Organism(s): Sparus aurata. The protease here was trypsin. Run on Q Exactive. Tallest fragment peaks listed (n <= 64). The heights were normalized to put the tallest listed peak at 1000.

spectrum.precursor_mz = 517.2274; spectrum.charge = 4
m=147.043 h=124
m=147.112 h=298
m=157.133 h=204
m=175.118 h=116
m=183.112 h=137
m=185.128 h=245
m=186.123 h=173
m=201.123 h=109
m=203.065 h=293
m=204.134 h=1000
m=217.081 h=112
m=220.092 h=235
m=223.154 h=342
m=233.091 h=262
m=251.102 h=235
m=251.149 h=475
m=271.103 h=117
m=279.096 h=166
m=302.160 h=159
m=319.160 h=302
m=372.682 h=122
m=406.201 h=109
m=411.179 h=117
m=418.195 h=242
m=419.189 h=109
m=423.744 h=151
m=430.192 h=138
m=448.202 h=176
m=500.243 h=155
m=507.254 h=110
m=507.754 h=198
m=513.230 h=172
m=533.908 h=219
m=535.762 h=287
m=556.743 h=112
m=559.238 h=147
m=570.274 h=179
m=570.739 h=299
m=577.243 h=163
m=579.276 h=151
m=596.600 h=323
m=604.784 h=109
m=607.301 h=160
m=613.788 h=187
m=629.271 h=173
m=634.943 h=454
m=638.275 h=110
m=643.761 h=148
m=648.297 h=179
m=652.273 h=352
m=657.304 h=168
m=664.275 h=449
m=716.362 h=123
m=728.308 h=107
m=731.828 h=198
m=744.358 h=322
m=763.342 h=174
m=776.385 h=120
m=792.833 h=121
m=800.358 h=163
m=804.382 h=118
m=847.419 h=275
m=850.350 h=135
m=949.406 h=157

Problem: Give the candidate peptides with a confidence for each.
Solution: YDSTHGRYHGEVSEEDGK
Match probability: 99%

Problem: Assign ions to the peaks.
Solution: y1 = 147.112, y2-H2O = 186.123, y2 = 204.134, a2 = 251.102, b2 = 279.096, y3 = 319.160, y4-H2O = 430.192, y4 = 448.202, y14+++ = 533.908, b9++ = 559.238, y5 = 577.243, y16+++ = 596.600, y17+++ = 634.943, b11-NH3++ = 643.761, b11++ = 652.273, y6 = 664.275, y13++ = 731.828, y7 = 763.342, y14++ = 800.358, y9 = 949.406